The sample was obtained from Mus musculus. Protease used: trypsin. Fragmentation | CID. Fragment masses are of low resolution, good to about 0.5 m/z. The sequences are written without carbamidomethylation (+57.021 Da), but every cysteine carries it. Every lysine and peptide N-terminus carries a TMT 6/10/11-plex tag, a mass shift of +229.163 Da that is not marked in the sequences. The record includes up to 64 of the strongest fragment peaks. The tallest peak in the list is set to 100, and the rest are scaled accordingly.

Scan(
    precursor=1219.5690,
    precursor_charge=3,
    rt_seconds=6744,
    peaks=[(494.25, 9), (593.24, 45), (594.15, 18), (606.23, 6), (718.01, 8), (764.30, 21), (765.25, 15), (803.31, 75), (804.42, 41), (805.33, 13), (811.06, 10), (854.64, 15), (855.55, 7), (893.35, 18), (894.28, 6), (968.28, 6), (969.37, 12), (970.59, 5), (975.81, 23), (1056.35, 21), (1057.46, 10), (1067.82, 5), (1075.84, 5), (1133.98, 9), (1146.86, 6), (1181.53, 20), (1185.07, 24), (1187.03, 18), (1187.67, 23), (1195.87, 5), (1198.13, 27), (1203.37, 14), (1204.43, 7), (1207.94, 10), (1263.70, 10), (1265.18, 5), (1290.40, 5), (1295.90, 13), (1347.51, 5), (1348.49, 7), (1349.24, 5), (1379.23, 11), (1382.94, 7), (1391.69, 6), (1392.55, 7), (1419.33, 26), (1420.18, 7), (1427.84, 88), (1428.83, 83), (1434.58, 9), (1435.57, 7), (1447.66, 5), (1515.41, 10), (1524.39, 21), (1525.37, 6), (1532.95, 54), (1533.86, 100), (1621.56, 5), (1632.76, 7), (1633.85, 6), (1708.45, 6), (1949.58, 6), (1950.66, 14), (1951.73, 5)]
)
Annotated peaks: 494.25 [b2], 593.24 [b3], 594.15 [b3 M+1], 606.23 [y3], 718.01 [y11^2], 764.30 [y5], 803.31 [b5], 804.42 [b5 M+1], 811.06 [y13^2], 854.64 [y14^2], 893.35 [y6], 894.28 [y6 M+1], 968.28 [y16^2], 969.37 [b7-H3PO4], 975.81 [b15^2], 1056.35 [y7], 1057.46 [y7 M+1], 1075.84 [y18^2], 1133.98 [y19^2], 1187.03 [precursor-H3PO4^3], 1203.37 [y8], 1204.43 [y8 M+1], 1290.40 [y9], 1295.90 [y22^2], 1347.51 [y10], 1379.23 [y23^2], 1391.69 [b10], 1427.84 [y24^2], 1434.58 [y11], 1435.57 [y11 M+1], 1532.95 [y26^2]
Suggested sequence: YTVPLPS(ph)PVQDSENLSGESGSFYEGTDDK
Confidence in the match: 0.95
Close rivals: -
Mods: phosphorylation on S7 | Chemical formula: C151[13C]8H241N34[15N]2O60P | Calculated monoisotopic mass: 3655.6860 Da | Intensity explained: 54% | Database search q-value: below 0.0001 | Protein's organism: Mus musculus | Order not fixed by the main ion series: Y1-T2, P4-L5, P8-Q10, S12-E13, N14-L15, G17-E18, G25-T26, D27-K29